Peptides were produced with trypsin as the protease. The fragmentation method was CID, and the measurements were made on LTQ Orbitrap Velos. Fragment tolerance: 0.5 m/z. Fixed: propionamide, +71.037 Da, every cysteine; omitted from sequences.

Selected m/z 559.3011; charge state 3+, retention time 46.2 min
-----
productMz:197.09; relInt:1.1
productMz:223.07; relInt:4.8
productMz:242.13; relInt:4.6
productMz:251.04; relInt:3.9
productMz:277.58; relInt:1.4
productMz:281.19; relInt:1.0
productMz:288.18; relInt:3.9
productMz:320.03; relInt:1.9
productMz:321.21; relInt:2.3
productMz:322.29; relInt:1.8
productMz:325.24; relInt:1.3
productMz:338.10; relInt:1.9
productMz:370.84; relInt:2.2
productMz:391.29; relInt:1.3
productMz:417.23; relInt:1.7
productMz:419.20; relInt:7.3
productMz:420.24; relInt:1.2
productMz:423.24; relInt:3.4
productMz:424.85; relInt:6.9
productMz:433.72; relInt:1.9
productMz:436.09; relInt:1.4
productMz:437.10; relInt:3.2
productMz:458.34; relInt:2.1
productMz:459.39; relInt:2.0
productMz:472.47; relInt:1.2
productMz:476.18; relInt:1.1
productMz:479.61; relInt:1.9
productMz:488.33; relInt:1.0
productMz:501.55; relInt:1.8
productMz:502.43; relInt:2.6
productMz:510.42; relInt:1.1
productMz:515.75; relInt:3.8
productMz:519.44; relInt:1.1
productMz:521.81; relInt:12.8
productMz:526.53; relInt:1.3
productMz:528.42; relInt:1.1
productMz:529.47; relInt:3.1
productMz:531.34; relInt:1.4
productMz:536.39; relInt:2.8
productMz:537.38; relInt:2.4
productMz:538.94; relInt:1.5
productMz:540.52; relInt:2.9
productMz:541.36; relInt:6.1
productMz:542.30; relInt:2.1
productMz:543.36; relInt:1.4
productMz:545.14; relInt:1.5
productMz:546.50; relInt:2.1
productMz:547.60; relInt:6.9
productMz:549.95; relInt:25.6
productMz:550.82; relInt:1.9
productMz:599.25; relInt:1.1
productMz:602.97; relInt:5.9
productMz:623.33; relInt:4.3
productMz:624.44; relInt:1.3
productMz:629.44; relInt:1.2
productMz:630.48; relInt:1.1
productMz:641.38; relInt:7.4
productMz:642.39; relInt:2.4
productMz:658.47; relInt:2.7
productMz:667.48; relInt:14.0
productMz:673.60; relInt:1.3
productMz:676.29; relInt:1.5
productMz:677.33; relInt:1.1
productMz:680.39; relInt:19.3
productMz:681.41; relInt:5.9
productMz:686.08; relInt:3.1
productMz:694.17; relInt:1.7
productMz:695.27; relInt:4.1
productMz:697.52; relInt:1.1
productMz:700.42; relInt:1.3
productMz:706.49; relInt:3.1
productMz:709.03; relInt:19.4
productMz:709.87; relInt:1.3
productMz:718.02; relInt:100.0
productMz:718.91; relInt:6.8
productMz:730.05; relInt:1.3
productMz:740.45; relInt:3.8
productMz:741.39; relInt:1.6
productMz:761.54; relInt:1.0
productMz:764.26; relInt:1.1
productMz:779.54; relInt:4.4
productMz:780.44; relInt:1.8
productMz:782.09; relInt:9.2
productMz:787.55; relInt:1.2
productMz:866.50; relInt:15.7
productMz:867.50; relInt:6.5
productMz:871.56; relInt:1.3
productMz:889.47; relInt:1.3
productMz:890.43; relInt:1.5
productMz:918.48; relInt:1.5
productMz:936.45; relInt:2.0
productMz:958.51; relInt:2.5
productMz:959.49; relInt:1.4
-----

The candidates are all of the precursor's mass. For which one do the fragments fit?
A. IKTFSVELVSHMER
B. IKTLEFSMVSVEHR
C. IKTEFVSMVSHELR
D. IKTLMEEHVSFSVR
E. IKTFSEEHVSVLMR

Option: C; peptide: IKTEFVSMVSHELR. Matching b and y ions: 10 for A, 8 for B, 21 for C, 9 for D and 10 for E.

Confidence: confident, 99%
Labelled peaks: 718.02 y12++, 709.03 y12-H2O++, 667.48 y11++, 521.81 y13+++, 782.09 y13++, 641.38 y5+, 602.97 y10++, 242.13 b2+, 623.33 y5-H2O+, 288.18 y2+, 740.45 y6+, 529.47 y9++, 958.51 y8+, 642.39 y5+ iso1, 936.45 b8+, 741.39 y6+ iso1, 959.49 y8+ iso1, 624.44 y5-H2O+ iso1